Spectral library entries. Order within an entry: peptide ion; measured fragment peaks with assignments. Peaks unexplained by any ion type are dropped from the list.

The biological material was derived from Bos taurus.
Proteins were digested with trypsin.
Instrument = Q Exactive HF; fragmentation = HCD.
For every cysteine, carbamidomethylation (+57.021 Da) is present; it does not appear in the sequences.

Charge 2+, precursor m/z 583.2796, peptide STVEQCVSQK
147.113  0.37 (y1+); 161.094  0.25 (a2+); 189.089  0.23 (b2+); 270.148  0.30 (b3-H2O+); 362.207  0.39 (y3+)
621.308  0.34 (y5+); 749.361  0.64 (y6+); 878.409  1.00 (y7+); 977.480  0.33 (y8+)
Certainty: 0.99